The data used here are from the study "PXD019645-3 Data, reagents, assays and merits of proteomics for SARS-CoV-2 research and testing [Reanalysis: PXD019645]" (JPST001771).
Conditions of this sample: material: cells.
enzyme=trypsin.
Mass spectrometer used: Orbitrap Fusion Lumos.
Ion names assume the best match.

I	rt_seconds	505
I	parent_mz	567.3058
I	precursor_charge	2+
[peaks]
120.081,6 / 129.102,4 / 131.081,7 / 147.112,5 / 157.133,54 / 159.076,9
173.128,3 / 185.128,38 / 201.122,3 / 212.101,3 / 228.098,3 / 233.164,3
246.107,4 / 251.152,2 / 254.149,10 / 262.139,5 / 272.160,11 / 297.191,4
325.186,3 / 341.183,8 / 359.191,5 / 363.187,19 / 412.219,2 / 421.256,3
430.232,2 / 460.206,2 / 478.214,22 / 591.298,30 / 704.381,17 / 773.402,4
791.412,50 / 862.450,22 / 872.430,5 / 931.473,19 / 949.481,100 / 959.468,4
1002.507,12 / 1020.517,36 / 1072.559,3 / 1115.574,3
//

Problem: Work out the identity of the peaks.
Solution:
147.112  y1
262.139  y2
363.187  y3
478.214  y4
591.298  y5
704.381  y6
791.412  y7
862.450  y8
949.481  y9
1020.517  y10
185.128  b2
272.160  b3
430.232  b5
129.102  y1-H2O
460.206  y4-H2O
773.402  y7-H2O
931.473  y9-H2O
1002.507  y10-H2O
254.149  b3-H2O
325.186  b4-H2O
412.219  b5-H2O
157.133  a2
131.081  int AS-CO
159.076  int AS
173.128  int SL-CO
201.122  int SL
228.098  int SAS-H2O
246.107  int SAS
359.191  int SASL

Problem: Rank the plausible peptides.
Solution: {"LASASLLDTDK": "high"}

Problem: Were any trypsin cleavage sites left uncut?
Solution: None present.

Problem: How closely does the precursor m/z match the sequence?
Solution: The theoretical value, m/z 567.3061, yields a relative error of -0.5 ppm.